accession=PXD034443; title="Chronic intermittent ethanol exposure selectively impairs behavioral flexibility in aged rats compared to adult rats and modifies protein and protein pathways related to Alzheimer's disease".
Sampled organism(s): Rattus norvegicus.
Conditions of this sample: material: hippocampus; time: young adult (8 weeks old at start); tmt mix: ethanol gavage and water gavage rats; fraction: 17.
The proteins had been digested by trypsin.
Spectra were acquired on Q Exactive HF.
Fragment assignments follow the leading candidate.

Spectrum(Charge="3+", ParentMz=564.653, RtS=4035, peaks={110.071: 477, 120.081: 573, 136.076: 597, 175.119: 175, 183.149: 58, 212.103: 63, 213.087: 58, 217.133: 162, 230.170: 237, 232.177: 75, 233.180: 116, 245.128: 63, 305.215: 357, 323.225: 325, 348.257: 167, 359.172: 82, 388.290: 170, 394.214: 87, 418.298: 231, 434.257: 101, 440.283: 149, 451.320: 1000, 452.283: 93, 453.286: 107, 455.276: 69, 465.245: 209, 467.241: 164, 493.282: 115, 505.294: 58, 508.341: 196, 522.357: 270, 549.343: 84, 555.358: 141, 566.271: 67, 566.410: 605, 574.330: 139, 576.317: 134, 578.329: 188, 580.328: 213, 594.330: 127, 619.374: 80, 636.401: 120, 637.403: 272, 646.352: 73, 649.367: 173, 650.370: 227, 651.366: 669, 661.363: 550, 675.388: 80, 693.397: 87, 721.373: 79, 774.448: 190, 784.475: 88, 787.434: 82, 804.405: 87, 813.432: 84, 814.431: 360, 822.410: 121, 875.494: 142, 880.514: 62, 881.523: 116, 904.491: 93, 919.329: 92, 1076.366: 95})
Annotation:
- imm. F, 120.081
- imm. Y, 136.076
- cleaved tag, 305.215
- int. PFN, 359.172
- y1, 451.320
- b1, 465.245
- y2, 522.357
- b2, 578.329
- y3-NH3, 619.374
- y3, 636.401
- b3, 649.367
- y5, 880.514
Suggested sequence: [+304.2071]-C[+57.0215]IAYPFNAK[+304.2071] (0.99)
Chemical formula: C66[13C]14H124N14[15N]4O19S; Cleavages seen: 7 of 8; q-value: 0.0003; Neutral mass: 1690.937 Da; Residues the ladder does not order: P5-F6